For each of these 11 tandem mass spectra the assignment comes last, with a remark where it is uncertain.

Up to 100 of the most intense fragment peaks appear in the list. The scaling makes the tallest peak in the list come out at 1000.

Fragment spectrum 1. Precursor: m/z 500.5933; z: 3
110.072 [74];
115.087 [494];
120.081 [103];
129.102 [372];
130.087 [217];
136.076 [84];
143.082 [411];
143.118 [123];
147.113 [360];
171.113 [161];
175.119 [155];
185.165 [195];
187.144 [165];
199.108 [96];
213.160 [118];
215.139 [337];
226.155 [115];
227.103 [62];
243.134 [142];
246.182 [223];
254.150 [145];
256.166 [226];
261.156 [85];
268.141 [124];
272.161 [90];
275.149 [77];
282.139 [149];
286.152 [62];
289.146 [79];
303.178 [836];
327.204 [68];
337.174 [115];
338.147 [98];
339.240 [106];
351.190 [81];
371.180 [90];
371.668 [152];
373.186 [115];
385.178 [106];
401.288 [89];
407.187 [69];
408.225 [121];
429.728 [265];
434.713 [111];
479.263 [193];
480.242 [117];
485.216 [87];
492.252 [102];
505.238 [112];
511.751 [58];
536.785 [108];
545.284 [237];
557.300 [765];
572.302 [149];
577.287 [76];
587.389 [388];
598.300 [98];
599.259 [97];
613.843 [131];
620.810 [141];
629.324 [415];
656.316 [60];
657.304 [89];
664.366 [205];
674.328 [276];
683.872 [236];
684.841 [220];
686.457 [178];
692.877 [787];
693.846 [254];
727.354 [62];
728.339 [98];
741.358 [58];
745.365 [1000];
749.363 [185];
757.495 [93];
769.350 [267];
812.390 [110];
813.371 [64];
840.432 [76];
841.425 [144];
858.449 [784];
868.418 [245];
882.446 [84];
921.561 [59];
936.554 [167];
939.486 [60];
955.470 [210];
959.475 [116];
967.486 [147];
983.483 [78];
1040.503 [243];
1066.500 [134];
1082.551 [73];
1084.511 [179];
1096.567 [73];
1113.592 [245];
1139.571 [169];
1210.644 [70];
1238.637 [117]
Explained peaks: 147.113 is y1, 261.156 is y2, 408.225 is y3, 545.284 is y4, 674.328 is y5, 745.365 is y6, 373.186 is y6^2, 858.449 is y7, 429.728 is y7^2, 479.263 is y8^2, 129.102 is y1-18, 130.087 is y1-17, 656.316 is y5-18, 657.304 is y5-17, 727.354 is y6-18, 728.339 is y6-17, 840.432 is y7-18, 841.425 is y7-17, 143.082 is a1, 338.147 is int. AEH, 485.216 is int. AEHF, 110.072 is imm H, 120.081 is imm F
Proposed peptide: [Acetyl]-QENKVLAEHFNK picked at isotope +1 - fair, 75%; else [Acetyl]-QEN[Deamidated]KVLAEHFNK - speculative, 10%; else [Acetyl]-Q[Deamidated]ENKVLAEHFNK - speculative, 5%

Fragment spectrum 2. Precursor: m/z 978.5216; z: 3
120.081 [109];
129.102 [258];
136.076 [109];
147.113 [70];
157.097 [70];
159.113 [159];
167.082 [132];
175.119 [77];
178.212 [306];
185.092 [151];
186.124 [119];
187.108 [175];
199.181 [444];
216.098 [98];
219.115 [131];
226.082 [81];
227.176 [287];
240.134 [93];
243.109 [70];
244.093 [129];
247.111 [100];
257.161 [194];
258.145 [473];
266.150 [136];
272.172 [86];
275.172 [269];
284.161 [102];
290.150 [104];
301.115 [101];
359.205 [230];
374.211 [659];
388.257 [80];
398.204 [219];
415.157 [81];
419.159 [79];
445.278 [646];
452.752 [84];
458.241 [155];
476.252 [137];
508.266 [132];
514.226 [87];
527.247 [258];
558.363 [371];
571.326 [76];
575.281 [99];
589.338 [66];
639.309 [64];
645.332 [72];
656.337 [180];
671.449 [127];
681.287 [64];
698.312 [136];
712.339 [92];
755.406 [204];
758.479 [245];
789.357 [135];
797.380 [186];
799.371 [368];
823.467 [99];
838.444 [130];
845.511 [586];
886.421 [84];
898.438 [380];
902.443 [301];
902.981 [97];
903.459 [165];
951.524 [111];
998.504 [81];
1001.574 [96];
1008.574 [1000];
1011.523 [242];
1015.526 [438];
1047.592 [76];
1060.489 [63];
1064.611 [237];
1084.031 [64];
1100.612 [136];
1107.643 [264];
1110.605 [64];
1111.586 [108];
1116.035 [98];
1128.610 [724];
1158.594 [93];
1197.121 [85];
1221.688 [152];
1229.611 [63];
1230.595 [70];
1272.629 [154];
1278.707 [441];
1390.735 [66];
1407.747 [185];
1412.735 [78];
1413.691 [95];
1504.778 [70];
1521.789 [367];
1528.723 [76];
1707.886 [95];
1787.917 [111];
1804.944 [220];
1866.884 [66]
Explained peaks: 147.113 is y1, 275.172 is y2, 388.257 is y3, 445.278 is y4, 558.363 is y5, 671.449 is y6, 758.479 is y7, 845.511 is y8, 1008.574 is y9, 1107.643 is y10, 1221.688 is y11, 1278.707 is y12, 1407.747 is y13, 1521.789 is y14, 1707.886 is y16, 1804.944 is y17, 902.981 is y17^2, 227.176 is b2, 374.211 is b3, 645.332 is b6, 1015.526 is b9, 508.266 is b9^2, 1128.610 is b10, 129.102 is y1-18, 257.161 is y2-18, 258.145 is y2-17, 1390.735 is y13-17, 1504.778 is y14-17, 1787.917 is y17-17, 755.406 is b7-18, 823.467 is b8-64, 951.524 is b9-64, 998.504 is b9-17, 1064.611 is b10-64, 1110.605 is b10-18, 1111.586 is b10-17, 199.181 is a2, 1100.612 is a10, 157.097 is int. VG, 159.113 is int. SV-28, 167.082 is int. PS-18, 185.092 is int. PS, 187.108 is int. SV, 216.098 is int. NE-28, 219.115 is int. M[Oxidation]V-28, 226.082 is int. NE-18, 243.109 is int. NQ, 244.093 is int. NE, 247.111 is int. M[Oxidation]V, 266.150 is int. PSV-18, 284.161 is int. PSV, 301.115 is int. NEG, 398.204 is int. PSVN, 415.157 is int. NEGN, 419.159 is int. M[Oxidation]VGD, 527.247 is int. PSVNE, 136.076 is imm Y
Proposed peptide: LIM[Oxidation]VGDKNQLPSVNEGNVYSSLLGIQK picked at isotope +1 - firm, 99%
Calculated monoisotopic mass: 2931.5376 Da; Cleavages seen: 20 of 26; Order not fixed by the main ion series: V4-D6, K7-Q9, S12-V13

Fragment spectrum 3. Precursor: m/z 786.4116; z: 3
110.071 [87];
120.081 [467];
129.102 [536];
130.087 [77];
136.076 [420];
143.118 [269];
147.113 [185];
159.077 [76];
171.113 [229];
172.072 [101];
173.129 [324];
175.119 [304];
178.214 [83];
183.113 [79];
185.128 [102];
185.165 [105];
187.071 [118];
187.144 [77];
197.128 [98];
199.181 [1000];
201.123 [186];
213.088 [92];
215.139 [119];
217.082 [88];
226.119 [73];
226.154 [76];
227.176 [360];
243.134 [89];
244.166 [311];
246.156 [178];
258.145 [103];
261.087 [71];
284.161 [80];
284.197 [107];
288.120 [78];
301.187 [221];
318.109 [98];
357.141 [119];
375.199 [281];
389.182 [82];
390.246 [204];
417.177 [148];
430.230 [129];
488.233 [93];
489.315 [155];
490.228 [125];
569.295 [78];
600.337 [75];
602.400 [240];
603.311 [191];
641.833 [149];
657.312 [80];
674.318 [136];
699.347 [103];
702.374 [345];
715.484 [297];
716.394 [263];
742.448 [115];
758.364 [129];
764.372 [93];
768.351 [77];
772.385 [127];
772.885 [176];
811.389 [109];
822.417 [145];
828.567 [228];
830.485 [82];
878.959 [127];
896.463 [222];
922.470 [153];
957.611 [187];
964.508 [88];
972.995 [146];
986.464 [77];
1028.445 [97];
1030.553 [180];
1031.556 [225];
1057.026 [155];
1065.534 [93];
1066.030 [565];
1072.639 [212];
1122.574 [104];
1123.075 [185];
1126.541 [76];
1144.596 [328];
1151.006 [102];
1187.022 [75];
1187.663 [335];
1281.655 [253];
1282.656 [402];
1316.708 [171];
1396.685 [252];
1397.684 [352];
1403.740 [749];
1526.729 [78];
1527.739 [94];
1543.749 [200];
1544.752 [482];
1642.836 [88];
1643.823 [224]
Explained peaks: 175.119 is y1, 246.156 is y2, 375.199 is y3, 490.228 is y4, 603.311 is y5, 716.394 is y6, 1030.553 is y9, 1282.656 is y11, 641.833 is y11^2, 1397.684 is y12, 699.347 is y12^2, 1544.752 is y13, 772.885 is y13^2, 1643.823 is y14, 822.417 is y14^2, 878.959 is y15^2, 922.470 is y16^2, 972.995 is y17^2, 1066.030 is y19^2, 1122.574 is y20^2, 227.176 is b2, 284.197 is b3, 1526.729 is y13-18, 1527.739 is y13-17, 764.372 is y13-17^2, 964.508 is y17-17^2, 1057.026 is y19-18^2, 1396.685 is b13-18, 199.181 is a2, 288.120 is int. GET, 110.071 is imm H, 120.081 is imm F, 1031.556 is y9 M+1, 1123.075 is y20^2 M+1
Proposed peptide: LLGETSLVFDHN[Deamidated]SNIILDEAR - tentative, 60%; else LLGETSLVFDHNSN[Deamidated]IILDEAR - speculative, 25%

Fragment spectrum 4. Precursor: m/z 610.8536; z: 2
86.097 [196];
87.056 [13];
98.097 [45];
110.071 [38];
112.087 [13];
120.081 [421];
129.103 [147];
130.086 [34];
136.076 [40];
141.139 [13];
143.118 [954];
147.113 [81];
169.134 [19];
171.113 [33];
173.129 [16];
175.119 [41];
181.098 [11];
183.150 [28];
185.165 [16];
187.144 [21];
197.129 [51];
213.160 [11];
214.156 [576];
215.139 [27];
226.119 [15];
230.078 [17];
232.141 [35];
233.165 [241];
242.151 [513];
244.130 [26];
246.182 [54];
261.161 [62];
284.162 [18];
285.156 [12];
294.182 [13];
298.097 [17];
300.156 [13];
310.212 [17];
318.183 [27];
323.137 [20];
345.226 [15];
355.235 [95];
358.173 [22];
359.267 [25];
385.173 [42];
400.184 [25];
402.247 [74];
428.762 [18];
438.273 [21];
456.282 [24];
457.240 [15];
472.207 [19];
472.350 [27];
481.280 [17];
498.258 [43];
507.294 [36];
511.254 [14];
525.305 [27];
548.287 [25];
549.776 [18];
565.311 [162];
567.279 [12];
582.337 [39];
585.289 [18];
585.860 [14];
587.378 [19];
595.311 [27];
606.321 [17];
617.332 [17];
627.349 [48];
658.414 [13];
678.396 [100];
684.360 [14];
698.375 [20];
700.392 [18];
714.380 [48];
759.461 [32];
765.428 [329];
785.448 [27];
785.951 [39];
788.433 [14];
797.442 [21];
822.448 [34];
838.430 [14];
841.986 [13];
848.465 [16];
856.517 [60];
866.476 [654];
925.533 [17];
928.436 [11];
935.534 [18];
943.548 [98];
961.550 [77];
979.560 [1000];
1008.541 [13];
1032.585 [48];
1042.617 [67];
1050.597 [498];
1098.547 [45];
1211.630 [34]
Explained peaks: none made
Proposed peptide: no peptide assigned

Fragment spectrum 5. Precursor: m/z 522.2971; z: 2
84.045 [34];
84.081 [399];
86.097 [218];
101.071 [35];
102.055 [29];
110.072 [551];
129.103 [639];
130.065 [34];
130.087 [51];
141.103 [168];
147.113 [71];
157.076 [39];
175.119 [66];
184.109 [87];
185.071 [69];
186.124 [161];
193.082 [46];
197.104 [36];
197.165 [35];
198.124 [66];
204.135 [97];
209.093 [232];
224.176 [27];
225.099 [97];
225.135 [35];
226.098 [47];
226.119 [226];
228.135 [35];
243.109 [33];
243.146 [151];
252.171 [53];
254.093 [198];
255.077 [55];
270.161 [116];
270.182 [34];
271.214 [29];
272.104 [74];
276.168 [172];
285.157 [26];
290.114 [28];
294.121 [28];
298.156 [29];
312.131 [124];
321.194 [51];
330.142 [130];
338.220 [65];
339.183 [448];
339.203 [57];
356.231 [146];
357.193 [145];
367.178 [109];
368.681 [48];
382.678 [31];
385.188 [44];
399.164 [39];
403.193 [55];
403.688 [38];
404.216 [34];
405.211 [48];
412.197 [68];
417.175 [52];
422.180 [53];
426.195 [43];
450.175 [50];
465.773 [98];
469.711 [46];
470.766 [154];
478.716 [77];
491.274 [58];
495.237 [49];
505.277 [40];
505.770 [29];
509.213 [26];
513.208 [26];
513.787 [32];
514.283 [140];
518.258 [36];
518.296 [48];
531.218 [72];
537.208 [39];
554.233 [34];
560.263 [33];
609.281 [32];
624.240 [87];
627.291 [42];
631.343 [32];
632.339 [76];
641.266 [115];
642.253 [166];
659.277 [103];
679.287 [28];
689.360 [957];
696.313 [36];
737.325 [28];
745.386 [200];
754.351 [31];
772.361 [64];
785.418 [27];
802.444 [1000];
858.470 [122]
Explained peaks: 147.113 is y1, 204.135 is y2, 689.360 is y6, 802.444 is y7, 465.773 is y8^2, 129.103 is y1-18, 130.087 is y1-17, 186.124 is y2-18, 785.418 is y7-17, 513.787 is precursor-17^2, 357.193 is int. NNK, 84.045 is imm E-18, 84.081 is imm K-17, 86.097 is imm L/I, 102.055 is imm E
Proposed peptide: [Acetyl]-AKLENNKGK - firm, 99%
Calculated monoisotopic mass: 1042.5771 Da; Error: +2.4 ppm; Cleavages seen: 5 of 8; Order not fixed by the main ion series: E4-K7

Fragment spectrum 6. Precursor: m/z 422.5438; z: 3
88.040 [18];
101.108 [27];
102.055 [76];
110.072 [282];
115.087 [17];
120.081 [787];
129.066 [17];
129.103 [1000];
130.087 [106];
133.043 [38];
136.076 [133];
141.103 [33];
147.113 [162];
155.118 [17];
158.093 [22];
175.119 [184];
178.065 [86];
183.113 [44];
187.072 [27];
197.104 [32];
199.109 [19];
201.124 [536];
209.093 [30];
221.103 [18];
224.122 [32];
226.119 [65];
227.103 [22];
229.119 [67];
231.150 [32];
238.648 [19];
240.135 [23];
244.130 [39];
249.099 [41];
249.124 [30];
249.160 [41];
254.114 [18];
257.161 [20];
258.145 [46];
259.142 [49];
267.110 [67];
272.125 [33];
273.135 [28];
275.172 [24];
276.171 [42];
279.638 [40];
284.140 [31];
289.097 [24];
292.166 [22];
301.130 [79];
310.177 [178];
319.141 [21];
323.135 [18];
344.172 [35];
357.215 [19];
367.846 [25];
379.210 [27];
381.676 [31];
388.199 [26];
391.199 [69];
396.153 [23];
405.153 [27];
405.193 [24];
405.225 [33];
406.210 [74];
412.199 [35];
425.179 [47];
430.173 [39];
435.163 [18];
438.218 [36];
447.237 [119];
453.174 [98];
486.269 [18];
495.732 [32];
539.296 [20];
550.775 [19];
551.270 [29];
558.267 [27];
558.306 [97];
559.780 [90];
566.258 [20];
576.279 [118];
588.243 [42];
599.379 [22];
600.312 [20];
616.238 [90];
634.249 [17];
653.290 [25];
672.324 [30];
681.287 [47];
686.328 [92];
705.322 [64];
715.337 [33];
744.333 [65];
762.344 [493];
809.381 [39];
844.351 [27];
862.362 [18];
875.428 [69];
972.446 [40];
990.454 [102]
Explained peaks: 147.113 is y1, 576.279 is b5, 705.322 is b6, 762.344 is b7, 129.103 is y1-18, 130.087 is y1-17, 258.145 is y2-18, 486.269 is y4-17, 672.324 is y6-17, 550.775 is y10-17^2, 558.267 is b5-18, 744.333 is b7-18, 972.446 is b9-17, 101.108 is imm K, 102.055 is imm E, 120.081 is imm F, 551.270 is y10-17^2 M+1
Proposed peptide: FINNSEGNIEK picked at isotope +1 - good, 85%; else another sequence or form - speculative, 15%
Calculated monoisotopic mass: 1263.6095 Da; Cleavages seen: 4 of 10; Order not fixed by the main ion series: F1-S5, N8-E10

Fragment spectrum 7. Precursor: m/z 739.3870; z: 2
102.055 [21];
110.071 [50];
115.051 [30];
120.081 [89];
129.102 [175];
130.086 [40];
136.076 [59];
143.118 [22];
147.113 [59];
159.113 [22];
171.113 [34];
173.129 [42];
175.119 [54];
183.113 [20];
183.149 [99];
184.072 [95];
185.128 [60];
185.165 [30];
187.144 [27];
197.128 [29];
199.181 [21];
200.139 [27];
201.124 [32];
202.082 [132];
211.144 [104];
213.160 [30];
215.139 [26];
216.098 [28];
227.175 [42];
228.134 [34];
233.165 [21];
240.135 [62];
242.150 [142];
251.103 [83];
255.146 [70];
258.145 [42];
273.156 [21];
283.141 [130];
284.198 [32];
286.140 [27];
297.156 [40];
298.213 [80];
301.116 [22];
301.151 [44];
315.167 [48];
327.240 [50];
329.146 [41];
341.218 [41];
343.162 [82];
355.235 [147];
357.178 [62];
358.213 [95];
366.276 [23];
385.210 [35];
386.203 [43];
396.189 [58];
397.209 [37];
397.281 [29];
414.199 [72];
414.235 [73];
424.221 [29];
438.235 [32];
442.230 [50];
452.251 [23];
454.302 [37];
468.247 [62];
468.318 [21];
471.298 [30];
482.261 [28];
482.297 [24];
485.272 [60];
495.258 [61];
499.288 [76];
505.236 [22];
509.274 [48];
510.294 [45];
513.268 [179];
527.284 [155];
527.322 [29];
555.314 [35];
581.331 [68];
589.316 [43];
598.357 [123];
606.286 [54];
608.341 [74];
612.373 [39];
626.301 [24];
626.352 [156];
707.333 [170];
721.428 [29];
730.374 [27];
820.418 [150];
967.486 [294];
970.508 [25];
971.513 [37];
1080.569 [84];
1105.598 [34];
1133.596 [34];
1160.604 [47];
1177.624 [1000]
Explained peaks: 175.119 is y1, 505.236 is y4, 606.286 is y5, 707.333 is y6, 820.418 is y7, 967.486 is y8, 1080.569 is y9, 1177.624 is y10, 589.316 is y10^2, 397.209 is b4, 510.294 is b5, 1160.604 is y10-17, 482.297 is a5, 730.374 is precursor-17^2, 358.213 is int. PLF, 471.298 is int. PLFI, 102.055 is imm E, 120.081 is imm F
Proposed peptide: [Acetyl]-ASVPLFITTNSER picked at isotope +1 - firm, 99%
Calculated monoisotopic mass: 1475.7620 Da; Cleavages seen: 8 of 12; Order not fixed by the main ion series: A1-V3, N10-E12

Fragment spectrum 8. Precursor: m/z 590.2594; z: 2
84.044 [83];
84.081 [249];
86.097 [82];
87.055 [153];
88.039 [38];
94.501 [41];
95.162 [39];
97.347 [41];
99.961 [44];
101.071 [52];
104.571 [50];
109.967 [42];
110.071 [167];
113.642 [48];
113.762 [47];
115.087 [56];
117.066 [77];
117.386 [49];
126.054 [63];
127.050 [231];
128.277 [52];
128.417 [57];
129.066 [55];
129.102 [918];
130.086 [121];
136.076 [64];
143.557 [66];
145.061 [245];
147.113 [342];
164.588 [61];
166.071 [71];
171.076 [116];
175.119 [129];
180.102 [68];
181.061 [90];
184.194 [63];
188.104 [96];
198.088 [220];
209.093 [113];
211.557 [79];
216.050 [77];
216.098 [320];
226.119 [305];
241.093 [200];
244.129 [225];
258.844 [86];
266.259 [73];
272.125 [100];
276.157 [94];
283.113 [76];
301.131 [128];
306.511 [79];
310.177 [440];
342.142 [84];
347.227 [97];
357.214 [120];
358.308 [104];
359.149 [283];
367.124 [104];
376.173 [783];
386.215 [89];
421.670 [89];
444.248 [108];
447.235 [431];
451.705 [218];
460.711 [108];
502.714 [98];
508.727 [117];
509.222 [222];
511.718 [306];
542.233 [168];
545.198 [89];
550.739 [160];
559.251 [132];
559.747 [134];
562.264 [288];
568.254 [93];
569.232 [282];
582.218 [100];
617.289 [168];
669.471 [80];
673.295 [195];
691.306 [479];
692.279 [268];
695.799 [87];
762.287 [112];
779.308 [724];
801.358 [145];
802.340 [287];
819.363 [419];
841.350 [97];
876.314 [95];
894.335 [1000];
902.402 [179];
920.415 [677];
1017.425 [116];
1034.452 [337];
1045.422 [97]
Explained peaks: 147.113 is y1, 310.177 is y2, 447.235 is y3, 562.264 is y4, 691.306 is y5, 819.363 is y6, 920.415 is y7, 460.711 is y7^2, 1034.452 is y8, 129.102 is y1-18, 130.086 is y1-17, 673.295 is y5-18, 801.358 is y6-18, 802.340 is y6-17, 902.402 is y7-18, 451.705 is y7-18^2, 1017.425 is y8-17, 508.727 is y8-18^2, 509.222 is y8-17^2, 545.198 is int. EDHY, 84.044 is imm E-18, 84.081 is imm K-17, 87.055 is imm N, 88.039 is imm D, 101.071 is imm Q, 110.071 is imm H, 136.076 is imm Y
Proposed peptide: [Acetyl]-TNTQEDHYK picked at isotope +2 - good, 90%
Calculated monoisotopic mass: 1176.5047 Da; Cleavages seen: 8 of 8; Order not fixed by the main ion series: none

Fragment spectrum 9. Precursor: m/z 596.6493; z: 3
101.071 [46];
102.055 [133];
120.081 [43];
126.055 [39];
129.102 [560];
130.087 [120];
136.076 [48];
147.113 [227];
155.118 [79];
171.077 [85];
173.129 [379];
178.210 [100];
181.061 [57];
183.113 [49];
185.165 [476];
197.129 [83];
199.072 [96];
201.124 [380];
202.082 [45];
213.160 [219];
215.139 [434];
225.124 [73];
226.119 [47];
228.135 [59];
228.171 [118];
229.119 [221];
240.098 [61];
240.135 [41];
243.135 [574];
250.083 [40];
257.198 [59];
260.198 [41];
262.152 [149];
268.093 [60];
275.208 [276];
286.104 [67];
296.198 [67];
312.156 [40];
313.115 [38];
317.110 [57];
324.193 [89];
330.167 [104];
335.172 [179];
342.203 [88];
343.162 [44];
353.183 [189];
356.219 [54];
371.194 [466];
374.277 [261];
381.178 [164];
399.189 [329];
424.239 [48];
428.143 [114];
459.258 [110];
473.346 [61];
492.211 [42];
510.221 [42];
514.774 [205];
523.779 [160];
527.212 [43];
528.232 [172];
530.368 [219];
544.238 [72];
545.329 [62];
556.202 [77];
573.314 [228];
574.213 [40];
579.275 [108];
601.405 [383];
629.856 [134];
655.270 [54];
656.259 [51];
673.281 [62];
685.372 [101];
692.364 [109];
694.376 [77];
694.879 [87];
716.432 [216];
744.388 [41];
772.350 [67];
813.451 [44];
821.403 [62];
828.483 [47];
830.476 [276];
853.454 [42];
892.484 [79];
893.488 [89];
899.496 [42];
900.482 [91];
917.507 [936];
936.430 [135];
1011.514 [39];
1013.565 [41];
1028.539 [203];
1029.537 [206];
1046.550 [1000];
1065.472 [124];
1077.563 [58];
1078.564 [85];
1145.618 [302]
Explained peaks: 147.113 is y1, 275.208 is y2, 374.277 is y3, 473.346 is y4, 530.368 is y5, 601.405 is y6, 716.432 is y7, 830.476 is y8, 917.507 is y9, 459.258 is y9^2, 1046.550 is y10, 523.779 is y10^2, 1145.618 is y11, 573.314 is y11^2, 629.856 is y12^2, 694.376 is y13^2, 199.072 is b2, 286.104 is b3, 399.189 is b4, 528.232 is b5, 129.102 is y1-18, 130.087 is y1-17, 257.198 is y2-18, 813.451 is y8-17, 899.496 is y9-18, 900.482 is y9-17, 1028.539 is y10-18, 514.774 is y10-18^2, 685.372 is y13-18^2, 181.061 is b2-18, 268.093 is b3-18, 381.178 is b4-18, 510.221 is b5-18, 171.077 is a2, 371.194 is a4, 173.129 is int. SL-28, 183.113 is int. SL-18, 185.165 is int. LV-28, 201.124 is int. SL, 202.082 is int. SN, 213.160 is int. LV, 215.139 is int. LE-28, 225.124 is int. LE-18, 228.135 is int. AGV, 228.171 is int. VK, 229.119 is int. VE, 243.135 is int. LE, 312.156 is int. SLE-18, 317.110 is int. SND, 324.193 is int. ELV-18, 330.167 is int. SLE, 342.203 is int. ELV, 343.162 is int. DAGV, 356.219 is int. LEL, 102.055 is imm E, 694.879 is y13^2 M+1, 1029.537 is y10-18 M+1
Proposed peptide: [Glu->pyro-Glu]-ESSLELVESNDAGVVKK picked at isotope +2 - firm, 99%
Calculated monoisotopic mass: 1784.9156 Da; Cleavages seen: 15 of 16; Order not fixed by the main ion series: E1-S2

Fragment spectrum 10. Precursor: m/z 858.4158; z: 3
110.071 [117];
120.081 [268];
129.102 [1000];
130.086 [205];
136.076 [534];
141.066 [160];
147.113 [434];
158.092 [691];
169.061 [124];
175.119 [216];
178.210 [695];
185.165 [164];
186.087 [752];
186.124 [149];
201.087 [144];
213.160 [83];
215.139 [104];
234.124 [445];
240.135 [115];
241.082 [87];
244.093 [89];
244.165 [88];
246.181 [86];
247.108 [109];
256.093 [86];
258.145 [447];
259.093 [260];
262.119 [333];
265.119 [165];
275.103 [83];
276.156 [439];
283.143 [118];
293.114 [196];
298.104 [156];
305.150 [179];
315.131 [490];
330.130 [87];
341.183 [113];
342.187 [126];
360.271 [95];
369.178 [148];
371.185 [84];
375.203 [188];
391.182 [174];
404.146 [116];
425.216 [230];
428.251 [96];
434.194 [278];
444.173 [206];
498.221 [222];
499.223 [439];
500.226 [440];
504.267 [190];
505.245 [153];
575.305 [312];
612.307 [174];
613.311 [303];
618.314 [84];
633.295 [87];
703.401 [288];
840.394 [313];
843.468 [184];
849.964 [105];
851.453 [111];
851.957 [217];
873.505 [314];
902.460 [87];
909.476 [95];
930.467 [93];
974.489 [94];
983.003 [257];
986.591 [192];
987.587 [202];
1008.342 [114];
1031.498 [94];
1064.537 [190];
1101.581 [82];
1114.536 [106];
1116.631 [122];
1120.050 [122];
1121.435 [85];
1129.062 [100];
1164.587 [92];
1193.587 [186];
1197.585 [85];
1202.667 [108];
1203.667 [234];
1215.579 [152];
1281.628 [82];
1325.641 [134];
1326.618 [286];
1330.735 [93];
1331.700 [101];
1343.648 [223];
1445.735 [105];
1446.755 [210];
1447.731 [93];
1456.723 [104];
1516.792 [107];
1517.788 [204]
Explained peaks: 147.113 is y1, 276.156 is y2, 391.182 is y3, 504.267 is y4, 575.305 is y5, 703.401 is y6, 873.505 is y8, 986.591 is y9, 1202.667 is y11, 1331.700 is y12, 1446.755 is y13, 1517.788 is y14, 851.957 is y16^2, 909.476 is y17^2, 983.003 is y18^2, 1064.537 is y19^2, 1129.062 is y20^2, 1193.587 is y21^2, 186.087 is b2, 315.131 is b3, 444.173 is b4, 129.102 is y1-18, 130.086 is y1-17, 258.145 is y2-18, 428.251 is y8-18^2, 974.489 is y18-17^2, 1120.050 is y20-18^2, 169.061 is b2-17, 298.104 is b3-17, 158.092 is a2, 186.124 is int. GK, 201.087 is int. AE, 241.082 is int. EE-18, 259.093 is int. EE, 265.119 is int. EY-28, 275.103 is int. EY-18, 293.114 is int. EY, 330.130 is int. AEE, 120.081 is imm F, 136.076 is imm Y, 987.587 is y9 M+1, 1203.667 is y11 M+1
Proposed peptide: NAEEYFDGKAN[Deamidated]ESELGIKALDEK picked at isotope +2 - good, 90%
Calculated monoisotopic mass: 2570.2024 Da; Cleavages seen: 18 of 22; Order not fixed by the main ion series: N1-A2, G8-K9, S13-E14, G16-I17

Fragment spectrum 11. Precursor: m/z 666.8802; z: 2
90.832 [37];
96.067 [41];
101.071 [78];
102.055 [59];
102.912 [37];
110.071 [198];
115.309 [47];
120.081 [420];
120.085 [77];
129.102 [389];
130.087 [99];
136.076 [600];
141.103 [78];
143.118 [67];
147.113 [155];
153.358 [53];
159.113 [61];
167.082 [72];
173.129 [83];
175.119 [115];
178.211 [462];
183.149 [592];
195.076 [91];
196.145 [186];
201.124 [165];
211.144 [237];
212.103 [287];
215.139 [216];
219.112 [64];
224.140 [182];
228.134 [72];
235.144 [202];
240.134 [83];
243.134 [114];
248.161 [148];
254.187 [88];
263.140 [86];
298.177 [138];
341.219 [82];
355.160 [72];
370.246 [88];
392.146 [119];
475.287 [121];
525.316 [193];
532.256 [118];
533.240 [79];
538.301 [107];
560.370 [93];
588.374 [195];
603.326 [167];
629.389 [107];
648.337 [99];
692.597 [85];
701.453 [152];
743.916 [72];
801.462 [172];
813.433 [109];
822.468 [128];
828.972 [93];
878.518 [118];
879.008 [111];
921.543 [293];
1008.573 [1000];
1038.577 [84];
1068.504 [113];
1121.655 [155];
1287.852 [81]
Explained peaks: 147.113 is y1, 248.161 is y2, 475.287 is y4, 588.374 is y5, 701.453 is y6, 921.543 is y8, 1008.573 is y9, 1121.655 is y10, 129.102 is y1-18, 130.087 is y1-17, 298.177 is int. PIS, 341.219 is int. ILN, 136.076 is imm Y
Proposed peptide: [Acetyl]-APISGYILNITK picked at isotope +1 - good, 90%
Calculated monoisotopic mass: 1330.7497 Da; Cleavages seen: 8 of 11; Order not fixed by the main ion series: A1-P2, G5-Y6, N9-I10

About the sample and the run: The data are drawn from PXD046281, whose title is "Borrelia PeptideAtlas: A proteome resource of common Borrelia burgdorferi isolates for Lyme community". The sample comes from Borreliella burgdorferi.